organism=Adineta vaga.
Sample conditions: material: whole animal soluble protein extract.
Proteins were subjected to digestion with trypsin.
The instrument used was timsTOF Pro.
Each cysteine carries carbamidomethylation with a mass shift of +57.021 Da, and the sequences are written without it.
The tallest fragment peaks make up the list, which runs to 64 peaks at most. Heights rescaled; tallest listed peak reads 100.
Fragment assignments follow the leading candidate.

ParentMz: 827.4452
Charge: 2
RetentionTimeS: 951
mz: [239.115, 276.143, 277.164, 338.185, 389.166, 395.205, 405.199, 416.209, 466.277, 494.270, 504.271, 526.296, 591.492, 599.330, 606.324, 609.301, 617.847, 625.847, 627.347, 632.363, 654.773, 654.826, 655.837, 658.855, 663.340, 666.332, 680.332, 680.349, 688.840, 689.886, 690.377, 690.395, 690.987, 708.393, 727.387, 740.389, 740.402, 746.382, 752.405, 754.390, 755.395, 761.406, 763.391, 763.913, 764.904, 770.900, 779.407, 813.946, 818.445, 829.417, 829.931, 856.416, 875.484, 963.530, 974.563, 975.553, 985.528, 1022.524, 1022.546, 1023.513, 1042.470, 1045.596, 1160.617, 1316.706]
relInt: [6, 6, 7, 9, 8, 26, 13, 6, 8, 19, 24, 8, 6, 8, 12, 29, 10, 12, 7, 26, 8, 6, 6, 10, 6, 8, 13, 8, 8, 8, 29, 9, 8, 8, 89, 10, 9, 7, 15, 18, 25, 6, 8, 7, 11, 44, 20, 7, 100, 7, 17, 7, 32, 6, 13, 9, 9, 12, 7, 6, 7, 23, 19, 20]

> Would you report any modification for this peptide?
No modifications to list.

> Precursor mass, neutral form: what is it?
Taking the proton mass 1.00728 off the m/z and then multiplying by 2 gives 1652.876 Da.

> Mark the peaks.
m/z 405.199: y3
m/z 504.271: y4
m/z 632.363: y5
m/z 875.484: y7
m/z 974.563: y8
m/z 1045.596: y9
m/z 1160.617: y10
m/z 1316.706: y12
m/z 658.855: y12++
m/z 727.387: y13++
m/z 770.900: y14++
m/z 338.185: b3
m/z 395.205: b4
m/z 494.270: b5
m/z 609.301: b6
m/z 680.332: b7
m/z 779.407: b8
m/z 1022.524: b10
m/z 754.390: b14++
m/z 761.406: b8-H2O
m/z 466.277: a5
m/z 818.445: p-H2O++

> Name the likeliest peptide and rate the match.
ISHGVDAVKDKVEEK [firm, 99%]

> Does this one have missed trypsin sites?
2 skipped, after K9 and K11.

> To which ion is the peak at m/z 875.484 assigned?
You are looking at y7 at m/z 875.484, which corresponds to the last 7 residues (KDKVEEK), charge 1+.

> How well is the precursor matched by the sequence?
The theoretical m/z is 827.4440, which gives an error of +1.5 ppm.

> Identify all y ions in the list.
y3, y4, y5, y7, y8, y9, y10, y12, y13 and y14.